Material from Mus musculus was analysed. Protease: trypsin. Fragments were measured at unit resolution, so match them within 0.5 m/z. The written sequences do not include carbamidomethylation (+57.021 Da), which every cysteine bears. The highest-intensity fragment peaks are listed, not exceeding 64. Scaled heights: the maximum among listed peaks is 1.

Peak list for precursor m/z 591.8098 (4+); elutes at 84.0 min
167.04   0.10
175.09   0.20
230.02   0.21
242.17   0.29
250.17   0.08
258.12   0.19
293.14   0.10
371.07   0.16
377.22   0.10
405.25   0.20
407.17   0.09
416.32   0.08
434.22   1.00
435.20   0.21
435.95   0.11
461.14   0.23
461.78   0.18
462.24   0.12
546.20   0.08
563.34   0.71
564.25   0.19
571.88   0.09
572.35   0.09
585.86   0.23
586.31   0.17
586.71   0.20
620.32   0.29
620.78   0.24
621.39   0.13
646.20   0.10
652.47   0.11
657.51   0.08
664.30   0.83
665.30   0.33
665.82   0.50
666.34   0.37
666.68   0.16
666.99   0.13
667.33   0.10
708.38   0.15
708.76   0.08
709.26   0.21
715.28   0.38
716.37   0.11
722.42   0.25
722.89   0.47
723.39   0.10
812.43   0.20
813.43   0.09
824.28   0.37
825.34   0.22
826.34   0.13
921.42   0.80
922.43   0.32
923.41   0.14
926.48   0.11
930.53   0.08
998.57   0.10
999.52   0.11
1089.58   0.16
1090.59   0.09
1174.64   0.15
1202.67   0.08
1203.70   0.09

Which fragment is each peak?
175.09 y1 +R, 377.22 y3 +TT, 434.22 y4 +G, 563.34 y5 +E, 664.30 y6 +T, 824.28 y7 +C, 921.42 y8 +P, 461.14 y8(2+), 242.17 b2 +LK, 405.25 b3 +Y, 585.86 b10(2+), 665.82 b11(2+) +C, 722.89 b12(2+) +L, 258.12 y2-H2O, 546.20 y5-NH3, 572.35 b5-H2O, 435.20 y4 isotope, 564.25 y5 isotope, 665.30 y6 isotope, 825.34 y7 isotope, 922.43 y8 isotope

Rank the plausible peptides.
LKYGQTLRPICLPCTEGTTR, probability 99%

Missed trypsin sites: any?
Missed cleavages: 1; C-terminal to K2.

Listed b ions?
b2, b3, b10, b11 and b12.

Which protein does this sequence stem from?
Complement factor B (Cfb, P04186), residues 583 to 602 (shared; other genes: 1).